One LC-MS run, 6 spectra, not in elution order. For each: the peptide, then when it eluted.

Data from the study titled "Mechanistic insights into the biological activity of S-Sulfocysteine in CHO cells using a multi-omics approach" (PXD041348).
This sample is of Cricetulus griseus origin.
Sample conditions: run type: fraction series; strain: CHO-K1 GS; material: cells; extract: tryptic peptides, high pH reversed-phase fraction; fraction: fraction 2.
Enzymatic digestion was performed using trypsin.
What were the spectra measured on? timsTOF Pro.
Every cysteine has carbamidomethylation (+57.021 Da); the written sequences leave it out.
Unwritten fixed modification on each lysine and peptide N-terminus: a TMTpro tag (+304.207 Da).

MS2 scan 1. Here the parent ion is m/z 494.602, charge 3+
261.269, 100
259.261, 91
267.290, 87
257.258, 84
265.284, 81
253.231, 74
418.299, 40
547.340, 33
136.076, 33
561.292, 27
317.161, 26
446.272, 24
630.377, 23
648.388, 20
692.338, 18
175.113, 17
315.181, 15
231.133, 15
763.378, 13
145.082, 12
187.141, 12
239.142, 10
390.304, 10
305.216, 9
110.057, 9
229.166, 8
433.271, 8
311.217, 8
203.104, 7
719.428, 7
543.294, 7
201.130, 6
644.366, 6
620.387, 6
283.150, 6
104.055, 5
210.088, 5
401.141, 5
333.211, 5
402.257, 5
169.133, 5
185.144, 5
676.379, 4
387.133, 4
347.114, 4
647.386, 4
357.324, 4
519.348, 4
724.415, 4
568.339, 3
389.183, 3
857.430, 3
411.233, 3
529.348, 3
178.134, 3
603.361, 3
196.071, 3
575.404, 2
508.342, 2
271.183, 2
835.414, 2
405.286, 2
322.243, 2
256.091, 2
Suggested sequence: IETAAMDGTLR, very high, 99%
Assigned peaks: 446.272: y4, 561.292: y5 +D, 692.338: y6 +M, 763.378: y7 +A, 418.299: b1 +I, 547.340: b2 +E, 648.388: b3 +T, 719.428: b4 +A, 543.294: y5-H2O, 630.377: b3-H2O, 390.304: a1, 519.348: a2, 620.387: a3, 104.055: immonium M, 305.216: intact tag
tR = 94.9 min

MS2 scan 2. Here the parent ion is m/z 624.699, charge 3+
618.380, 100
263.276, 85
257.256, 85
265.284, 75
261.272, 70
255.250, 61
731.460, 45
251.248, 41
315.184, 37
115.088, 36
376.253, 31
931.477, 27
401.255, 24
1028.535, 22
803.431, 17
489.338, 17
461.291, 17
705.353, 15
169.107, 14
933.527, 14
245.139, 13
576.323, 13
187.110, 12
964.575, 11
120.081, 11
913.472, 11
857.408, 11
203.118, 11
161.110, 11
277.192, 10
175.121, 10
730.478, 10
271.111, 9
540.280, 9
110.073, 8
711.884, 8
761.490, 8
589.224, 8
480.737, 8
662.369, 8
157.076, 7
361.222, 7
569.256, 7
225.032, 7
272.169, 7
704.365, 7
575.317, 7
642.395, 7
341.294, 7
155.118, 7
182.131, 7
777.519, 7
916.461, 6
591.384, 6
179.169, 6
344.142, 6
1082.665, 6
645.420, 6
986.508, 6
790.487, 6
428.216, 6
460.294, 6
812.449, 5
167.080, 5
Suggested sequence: ALELLPQVEDVVSR, very high, 99%
Assigned peaks: 175.121: y1 +R, 361.222: y3 +VS, 460.294: y4 +V, 575.317: y5 +D, 704.365: y6 +E, 803.431: y7 +V, 931.477: y8 +Q, 1028.535: y9 +P, 376.253: b1 +A, 489.338: b2 +L, 618.380: b3 +E, 731.460: b4 +L, 913.472: y8-H2O, 569.256: int. PQVED
tR = 155.0 min

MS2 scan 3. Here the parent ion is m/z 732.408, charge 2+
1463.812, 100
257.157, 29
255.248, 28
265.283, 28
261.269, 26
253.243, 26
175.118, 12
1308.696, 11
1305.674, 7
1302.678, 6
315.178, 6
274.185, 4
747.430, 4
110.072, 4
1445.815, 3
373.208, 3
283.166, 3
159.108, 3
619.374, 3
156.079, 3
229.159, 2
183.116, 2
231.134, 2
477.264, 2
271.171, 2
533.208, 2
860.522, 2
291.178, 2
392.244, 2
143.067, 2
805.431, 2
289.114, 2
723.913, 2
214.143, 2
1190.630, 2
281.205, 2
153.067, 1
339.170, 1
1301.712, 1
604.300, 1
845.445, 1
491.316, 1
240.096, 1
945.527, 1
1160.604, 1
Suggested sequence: SVQQLSQDVR, very high, 99%
Assigned peaks: 175.118: y1 +R, 274.185: y2 +V, 604.300: y5 +SQD, 845.445: y7 +QL, 392.244: b1 +S, 491.316: b2 +V, 619.374: b3 +Q, 747.430: b4 +Q, 860.522: b5 +L, 1190.630: b8 +SQD, 257.157: y2-NH3, 1463.812: precursor
tR = 76.4 min

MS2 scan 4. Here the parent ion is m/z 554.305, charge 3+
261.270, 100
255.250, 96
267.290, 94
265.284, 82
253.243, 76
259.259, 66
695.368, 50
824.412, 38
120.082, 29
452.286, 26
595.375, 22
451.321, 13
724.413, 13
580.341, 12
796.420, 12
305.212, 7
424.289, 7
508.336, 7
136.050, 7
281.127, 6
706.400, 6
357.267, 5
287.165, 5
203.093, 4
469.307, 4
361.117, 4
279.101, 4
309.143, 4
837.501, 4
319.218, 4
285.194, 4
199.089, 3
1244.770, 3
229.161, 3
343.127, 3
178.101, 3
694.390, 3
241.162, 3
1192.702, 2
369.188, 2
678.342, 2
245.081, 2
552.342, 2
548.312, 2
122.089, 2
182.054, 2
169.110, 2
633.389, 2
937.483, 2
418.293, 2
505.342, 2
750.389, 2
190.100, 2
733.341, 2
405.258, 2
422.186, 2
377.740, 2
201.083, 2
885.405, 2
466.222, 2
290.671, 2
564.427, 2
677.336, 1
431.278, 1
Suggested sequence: FQDELESGK, very high, 99%
Assigned peaks: 451.321: y1 +K, 508.336: y2 +G, 595.375: y3 +S, 724.413: y4 +E, 837.501: y5 +L, 452.286: b1 +F, 580.341: b2 +Q, 695.368: b3 +D, 824.412: b4 +E, 937.483: b5 +L, 706.400: y4-H2O, 678.342: b3-NH3, 424.289: a1, 552.342: a2, 796.420: a4, 120.082: immonium F, 305.212: intact tag
tR = 95.0 min

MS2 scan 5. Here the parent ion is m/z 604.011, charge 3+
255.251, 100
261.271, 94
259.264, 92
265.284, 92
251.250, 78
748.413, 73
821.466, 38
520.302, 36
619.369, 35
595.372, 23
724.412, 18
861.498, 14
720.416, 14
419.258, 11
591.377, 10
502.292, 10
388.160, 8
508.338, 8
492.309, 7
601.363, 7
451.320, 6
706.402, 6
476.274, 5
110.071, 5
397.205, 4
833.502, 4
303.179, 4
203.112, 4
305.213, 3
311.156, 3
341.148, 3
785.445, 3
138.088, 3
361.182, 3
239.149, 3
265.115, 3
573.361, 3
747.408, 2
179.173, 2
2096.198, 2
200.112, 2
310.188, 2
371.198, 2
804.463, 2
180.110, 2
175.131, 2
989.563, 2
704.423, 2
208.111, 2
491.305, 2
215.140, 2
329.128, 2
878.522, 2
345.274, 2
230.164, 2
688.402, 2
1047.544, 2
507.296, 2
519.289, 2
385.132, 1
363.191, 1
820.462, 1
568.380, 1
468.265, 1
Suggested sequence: NTVELQPESGK, very high, 99%
Assigned peaks: 451.320: y1 +K, 508.338: y2 +G, 595.372: y3 +S, 724.412: y4 +E, 821.466: y5 +P, 419.258: b1 +N, 520.302: b2 +T, 619.369: b3 +V, 748.413: b4 +E, 861.498: b5 +L, 989.563: b6 +Q, 706.402: y4-H2O, 502.292: b2-H2O, 601.363: b3-H2O, 492.309: a2, 591.377: a3, 720.416: a4, 833.502: a5, 305.213: intact tag
tR = 78.5 min

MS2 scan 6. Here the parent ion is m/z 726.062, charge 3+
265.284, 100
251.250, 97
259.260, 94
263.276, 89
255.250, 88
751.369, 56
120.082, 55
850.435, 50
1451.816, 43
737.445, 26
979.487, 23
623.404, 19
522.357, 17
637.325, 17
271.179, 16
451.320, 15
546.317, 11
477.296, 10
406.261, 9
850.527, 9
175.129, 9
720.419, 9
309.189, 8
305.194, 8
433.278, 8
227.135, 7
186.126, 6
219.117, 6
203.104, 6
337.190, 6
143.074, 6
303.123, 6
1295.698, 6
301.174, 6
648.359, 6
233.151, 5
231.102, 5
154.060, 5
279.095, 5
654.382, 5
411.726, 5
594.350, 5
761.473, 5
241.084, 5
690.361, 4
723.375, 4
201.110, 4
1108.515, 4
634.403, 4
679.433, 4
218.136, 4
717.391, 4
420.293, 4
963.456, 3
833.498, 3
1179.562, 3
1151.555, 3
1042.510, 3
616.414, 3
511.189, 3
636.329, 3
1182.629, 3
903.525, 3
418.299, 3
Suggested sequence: TACNVEEAFINTAK, high, 90%
Assigned peaks: 451.320: y1 +K, 522.357: y2 +A, 623.404: y3 +T, 737.445: y4 +N, 850.527: y5 +I, 406.261: b1 +T, 477.296: b2 +A, 637.325: b3 +C, 751.369: b4 +N, 850.435: b5 +V, 979.487: b6 +E, 1108.515: b7 +E, 1179.562: b8 +A, 720.419: y4-NH3, 833.498: y5-NH3, 723.375: a4, 120.082: immonium F
tR = 119.9 min